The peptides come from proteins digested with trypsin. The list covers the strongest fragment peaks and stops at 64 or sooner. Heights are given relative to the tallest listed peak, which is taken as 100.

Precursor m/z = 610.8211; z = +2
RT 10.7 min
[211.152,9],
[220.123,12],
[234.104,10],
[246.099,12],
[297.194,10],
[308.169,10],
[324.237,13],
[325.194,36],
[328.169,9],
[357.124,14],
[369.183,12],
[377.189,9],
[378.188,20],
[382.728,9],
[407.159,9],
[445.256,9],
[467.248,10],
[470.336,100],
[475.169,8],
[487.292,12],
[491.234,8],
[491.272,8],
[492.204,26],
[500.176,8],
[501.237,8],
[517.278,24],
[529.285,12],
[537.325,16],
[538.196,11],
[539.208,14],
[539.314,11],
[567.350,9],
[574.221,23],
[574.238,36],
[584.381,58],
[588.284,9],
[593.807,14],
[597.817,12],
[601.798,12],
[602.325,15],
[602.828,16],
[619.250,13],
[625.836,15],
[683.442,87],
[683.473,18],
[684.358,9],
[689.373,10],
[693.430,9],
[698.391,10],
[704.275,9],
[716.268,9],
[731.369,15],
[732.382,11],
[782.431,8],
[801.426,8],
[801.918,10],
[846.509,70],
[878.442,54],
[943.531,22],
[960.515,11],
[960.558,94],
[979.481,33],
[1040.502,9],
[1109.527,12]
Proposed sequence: EMNYVNPIIK (very strong)
Molecular formula: C55H89N13O16S | Calculated monoisotopic mass: 1219.6271 Da | Mass error: +0.5 ppm | Share of listed intensity explained: 39% | Bonds covered: 5 of 9 | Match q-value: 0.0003 | Order not shown by the fragments: E1-M2, P7-K10
Fragment matches:
[211.152,9] unknown,
[220.123,12] unknown,
[234.104,10] unknown,
[246.099,12] unknown,
[297.194,10] unknown,
[308.169,10] unknown,
[324.237,13] unknown,
[325.194,36] unknown,
[328.169,9] unknown,
[357.124,14] b3-H2O,
[369.183,12] unknown,
[377.189,9] unknown,
[378.188,20] unknown,
[382.728,9] unknown,
[407.159,9] unknown,
[445.256,9] unknown,
[467.248,10] unknown,
[470.336,100] y4,
[475.169,8] unknown,
[487.292,12] unknown,
[491.234,8] unknown,
[491.272,8] unknown,
[492.204,26] unknown,
[500.176,8] unknown,
[501.237,8] unknown,
[517.278,24] unknown,
[529.285,12] unknown,
[537.325,16] unknown,
[538.196,11] b4,
[539.208,14] unknown,
[539.314,11] unknown,
[567.350,9] y5-NH3,
[574.221,23] unknown,
[574.238,36] unknown,
[584.381,58] y5,
[588.284,9] unknown,
[593.807,14] unknown,
[597.817,12] unknown,
[601.798,12] unknown,
[602.325,15] unknown,
[602.828,16] unknown,
[619.250,13] b5-H2O,
[625.836,15] unknown,
[683.442,87] y6,
[683.473,18] unknown,
[684.358,9] unknown,
[689.373,10] unknown,
[693.430,9] unknown,
[698.391,10] unknown,
[704.275,9] unknown,
[716.268,9] unknown,
[731.369,15] unknown,
[732.382,11] unknown,
[782.431,8] unknown,
[801.426,8] unknown,
[801.918,10] unknown,
[846.509,70] y7,
[878.442,54] unknown,
[943.531,22] y8-NH3,
[960.515,11] unknown,
[960.558,94] y8,
[979.481,33] unknown,
[1040.502,9] unknown,
[1109.527,12] unknown